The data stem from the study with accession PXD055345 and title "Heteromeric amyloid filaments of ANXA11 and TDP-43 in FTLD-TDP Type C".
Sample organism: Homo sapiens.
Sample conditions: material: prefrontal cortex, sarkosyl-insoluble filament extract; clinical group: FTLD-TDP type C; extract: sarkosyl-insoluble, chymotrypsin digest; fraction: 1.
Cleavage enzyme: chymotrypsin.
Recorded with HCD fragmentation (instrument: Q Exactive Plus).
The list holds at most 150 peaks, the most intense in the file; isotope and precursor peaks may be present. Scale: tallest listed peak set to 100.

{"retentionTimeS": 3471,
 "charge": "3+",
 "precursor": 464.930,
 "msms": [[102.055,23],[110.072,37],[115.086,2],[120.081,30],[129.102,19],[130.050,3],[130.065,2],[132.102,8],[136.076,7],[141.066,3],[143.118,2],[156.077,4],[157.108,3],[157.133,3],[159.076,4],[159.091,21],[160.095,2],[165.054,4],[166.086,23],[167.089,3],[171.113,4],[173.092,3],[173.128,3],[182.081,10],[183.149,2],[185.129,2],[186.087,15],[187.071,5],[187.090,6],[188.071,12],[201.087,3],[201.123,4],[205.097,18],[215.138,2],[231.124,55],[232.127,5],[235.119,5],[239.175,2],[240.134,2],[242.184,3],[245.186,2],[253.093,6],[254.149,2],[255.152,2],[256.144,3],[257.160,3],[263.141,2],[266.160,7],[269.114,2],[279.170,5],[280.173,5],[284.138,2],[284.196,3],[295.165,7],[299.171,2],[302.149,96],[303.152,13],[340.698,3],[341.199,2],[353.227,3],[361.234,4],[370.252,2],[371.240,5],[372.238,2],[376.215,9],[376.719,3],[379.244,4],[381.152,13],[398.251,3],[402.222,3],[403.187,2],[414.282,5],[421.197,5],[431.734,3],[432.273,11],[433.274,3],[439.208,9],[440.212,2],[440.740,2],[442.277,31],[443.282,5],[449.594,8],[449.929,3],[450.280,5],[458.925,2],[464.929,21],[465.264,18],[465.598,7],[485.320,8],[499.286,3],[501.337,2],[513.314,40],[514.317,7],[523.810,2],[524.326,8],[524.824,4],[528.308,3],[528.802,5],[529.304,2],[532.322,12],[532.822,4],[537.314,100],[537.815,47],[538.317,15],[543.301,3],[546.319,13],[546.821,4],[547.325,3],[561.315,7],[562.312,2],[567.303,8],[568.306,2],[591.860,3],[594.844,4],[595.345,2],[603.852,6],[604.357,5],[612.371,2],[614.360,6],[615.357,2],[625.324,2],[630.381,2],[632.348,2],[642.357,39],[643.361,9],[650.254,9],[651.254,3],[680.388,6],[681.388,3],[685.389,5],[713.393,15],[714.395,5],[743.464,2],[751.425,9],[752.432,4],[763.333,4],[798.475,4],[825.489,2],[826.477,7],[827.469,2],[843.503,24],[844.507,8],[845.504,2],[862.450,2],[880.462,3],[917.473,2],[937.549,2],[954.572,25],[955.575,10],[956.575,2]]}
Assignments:
205.097: y1 +W
302.149: y2 +P
439.208: y3 +H
567.303: y4 +K
680.388: y5 +L
340.698: y5^2
751.425: y6 +A
376.215: y6^2
880.462: y7 +E
440.740: y7^2
371.240: b3 +RIT
442.277: b4 +A
513.314: b5 +A
257.160: b5^2
642.357: b6 +E
713.393: b7 +A
826.477: b8 +L
954.572: b9 +K
546.319: b10^2 +H
594.844: b11^2 +P
284.138: y2-H2O
421.197: y3-H2O
862.450: y7-H2O
431.734: y7-H2O^2
353.227: b3-H2O
625.324: b6-NH3
937.549: b9-NH3
537.314: b10-H2O^2
414.282: a4
485.320: a5
614.360: a6
458.925: precursor-H2O^3
464.929: precursor^3
157.133: int. AL-CO
173.092: int. TA
185.129: int. AL
201.087: int. AE
215.138: int. IT
235.119: int. HP
242.184: int. LK
266.160: int. KH
379.244: int. LKH
450.280: int. ALKH
102.055: immonium E
110.072: immonium H
159.091: immonium W
160.095: immonium W+i
303.152: y2+i
341.199: y5^2+i
376.719: y6^2+i
440.212: y3+i
443.282: b4+i
465.264: precursor^3+i
465.598: precursor^3+2i
514.317: b5+i
537.815: b10-H2O^2+i
538.317: b10-H2O^2+2i
546.821: b10^2+i
547.325: b10^2+2i
568.306: y4+i
595.345: b11^2+i
643.361: b6+i
681.388: y5+i
714.395: b7+i
752.432: y6+i
955.575: b9+i
956.575: b9+2i
Proposed peptide: RITAAEALKHPW (confidence 99%)
Modifications: none
Chemical formula: C64H101N19O16
Calculated mass: 1391.7674 Da
Cleavages seen: 9 of 11
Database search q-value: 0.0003
Protein's organism: Homo sapiens
Peptide ends: one end was not made by the enzyme
Stretches of unproven order: R1-T3